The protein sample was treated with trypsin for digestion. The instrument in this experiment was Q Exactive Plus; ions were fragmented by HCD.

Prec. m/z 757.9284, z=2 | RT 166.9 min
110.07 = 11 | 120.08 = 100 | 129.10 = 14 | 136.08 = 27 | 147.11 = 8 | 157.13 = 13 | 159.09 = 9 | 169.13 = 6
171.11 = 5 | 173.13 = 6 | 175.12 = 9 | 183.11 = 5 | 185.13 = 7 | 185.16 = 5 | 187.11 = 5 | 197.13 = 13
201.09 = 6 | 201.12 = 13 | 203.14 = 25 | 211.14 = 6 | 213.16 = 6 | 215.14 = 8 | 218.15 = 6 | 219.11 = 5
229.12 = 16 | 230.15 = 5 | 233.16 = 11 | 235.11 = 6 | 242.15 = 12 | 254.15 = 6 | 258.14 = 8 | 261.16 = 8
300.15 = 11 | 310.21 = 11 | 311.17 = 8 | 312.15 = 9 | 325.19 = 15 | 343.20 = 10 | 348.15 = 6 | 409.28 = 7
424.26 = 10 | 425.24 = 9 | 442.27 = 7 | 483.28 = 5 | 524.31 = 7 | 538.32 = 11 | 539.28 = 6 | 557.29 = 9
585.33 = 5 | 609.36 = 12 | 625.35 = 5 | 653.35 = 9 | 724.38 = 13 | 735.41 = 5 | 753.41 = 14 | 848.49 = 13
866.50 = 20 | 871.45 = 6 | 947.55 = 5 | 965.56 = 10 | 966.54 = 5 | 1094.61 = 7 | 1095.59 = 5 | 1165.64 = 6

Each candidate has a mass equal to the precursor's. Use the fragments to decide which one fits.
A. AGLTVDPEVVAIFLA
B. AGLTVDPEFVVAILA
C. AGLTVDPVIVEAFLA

C fits best.

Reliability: 0.99
Fragment assignments: 203.14 y2, 242.15 b3, 343.20 b4, 442.27 b5, 557.29 b6, 753.41 b8, 866.50 b9, 965.56 b10, 1094.61 b11, 1165.64 b12, 185.13 y2-H2O, 325.19 b4-H2O, 424.26 b5-H2O, 539.28 b6-H2O, 848.49 b9-H2O, 947.55 b10-H2O, 169.13 int. PV-CO, 171.11 int. GL, 173.13 int. TV-CO, 183.11 int. TV-H2O, 185.16 int. VI-CO, 197.13 int. PV, 201.09 int. EA, 201.12 int. TV, 213.16 int. VI, 215.14 int. LT, 219.11 int. AF, 229.12 int. VE, 233.16 int. FL-CO, 261.16 int. FL, 300.15 int. VEA, 310.21 int. PVI, 312.15 int. VDP, 348.15 int. EAF, 409.28 int. PVIV, 425.24 int. DPVI, 538.32 int. PVIVE, 609.36 int. PVIVEA, 120.08 Imm-F